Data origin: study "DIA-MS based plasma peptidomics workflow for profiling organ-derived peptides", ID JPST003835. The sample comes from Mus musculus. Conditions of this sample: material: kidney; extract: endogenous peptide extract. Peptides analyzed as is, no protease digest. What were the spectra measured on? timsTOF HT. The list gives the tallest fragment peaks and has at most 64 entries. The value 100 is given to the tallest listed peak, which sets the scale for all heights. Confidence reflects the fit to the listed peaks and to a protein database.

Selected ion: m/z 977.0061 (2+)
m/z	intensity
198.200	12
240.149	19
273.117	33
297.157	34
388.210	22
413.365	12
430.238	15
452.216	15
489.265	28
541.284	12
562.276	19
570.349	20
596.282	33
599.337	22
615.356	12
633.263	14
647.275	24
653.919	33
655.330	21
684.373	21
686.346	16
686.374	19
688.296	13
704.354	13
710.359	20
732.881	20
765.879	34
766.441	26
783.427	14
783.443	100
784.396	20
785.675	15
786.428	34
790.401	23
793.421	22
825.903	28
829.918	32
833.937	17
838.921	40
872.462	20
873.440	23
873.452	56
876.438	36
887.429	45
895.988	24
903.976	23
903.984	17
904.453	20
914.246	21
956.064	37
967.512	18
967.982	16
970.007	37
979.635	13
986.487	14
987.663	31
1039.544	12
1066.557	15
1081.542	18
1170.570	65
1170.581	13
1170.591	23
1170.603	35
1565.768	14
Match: KPGSNLSVPSNPAQSTQLQ (confidence 85%); alternatively another sequence or form (confidence 15%)
Chemical formula: C82H137N25O30
Theoretical neutral mass: 1951.9963 Da
Precursor error: +0.7 ppm
Matched intensity: 29%
Bonds covered: 8 of 18
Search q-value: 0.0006
Protein match: Protein kinase C and casein kinase substrate in neurons protein 2 (Pacsin2, Q9WVE8)
Location: 340-358
Precursor neutral mass: 1951.998 Da
Stretches of unproven order: K1-S7, P9-S10, P12-A13, Q14-S15, Q17-L18
Annotated peaks:
297.16 internal-PAQ
489.27 y4
541.28 b11^2
684.37 b7
686.35 y6-H2O
704.35 y6
732.88 b15^2
783.44 b8
838.92 b17-NH3^2
872.46 y8
903.98 b18^2
967.51 b10
967.98 p-H2O^2
986.49 y9
1170.57 y11
1565.77 b16